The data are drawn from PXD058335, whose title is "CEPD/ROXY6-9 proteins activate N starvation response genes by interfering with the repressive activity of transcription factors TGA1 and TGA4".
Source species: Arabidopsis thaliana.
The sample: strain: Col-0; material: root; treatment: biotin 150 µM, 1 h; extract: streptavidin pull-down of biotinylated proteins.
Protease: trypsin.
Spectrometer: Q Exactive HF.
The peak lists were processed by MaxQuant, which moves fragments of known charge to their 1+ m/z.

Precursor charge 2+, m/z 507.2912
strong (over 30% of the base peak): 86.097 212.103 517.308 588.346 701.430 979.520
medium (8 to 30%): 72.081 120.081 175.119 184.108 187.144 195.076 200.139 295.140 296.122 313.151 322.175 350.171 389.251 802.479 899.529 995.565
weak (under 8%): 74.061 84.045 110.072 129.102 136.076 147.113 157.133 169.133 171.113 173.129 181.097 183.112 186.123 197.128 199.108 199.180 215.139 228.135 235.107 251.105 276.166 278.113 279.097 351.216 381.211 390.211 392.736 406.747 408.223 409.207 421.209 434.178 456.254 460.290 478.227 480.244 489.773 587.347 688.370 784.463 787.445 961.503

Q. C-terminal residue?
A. R, that is, arginine.

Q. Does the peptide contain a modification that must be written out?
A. None.

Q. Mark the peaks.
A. 175.119 is y1 | 276.166 is y2 | 389.251 is y3 | 460.290 is y4 | 517.308 is y5 | 588.346 is y6 | 701.430 is y7 | 351.216 is y7 2+ | 802.479 is y8 | 899.529 is y9 | 212.103 is b2 | 313.151 is b3 | 784.463 is y8-H2O | 392.736 is y8-H2O 2+ | 195.076 is b2-NH3 | 295.140 is b3-H2O | 296.122 is b3-NH3 | 408.223 is b4-H2O | 409.207 is b4-NH3 | 480.244 is b5-NH3 | 184.108 is a2 | 171.113 is int(PT-CO) | 181.097 is int(PT-H2O) | 187.144 is int(TL-CO) | 197.128 is int(TL-H2O) | 199.108 is int(PT) | 215.139 is int(TL) | 74.061 is immonium T | 86.097 is immonium L/I

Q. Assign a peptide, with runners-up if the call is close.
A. {"NPTLAGALTR": "firm"}

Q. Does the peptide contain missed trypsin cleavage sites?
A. No missed cleavages.

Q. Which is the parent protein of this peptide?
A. SH3 domain-containing protein (TASH3, F4IL68), residues 763 to 772; it is shared, with other genes numbering 5.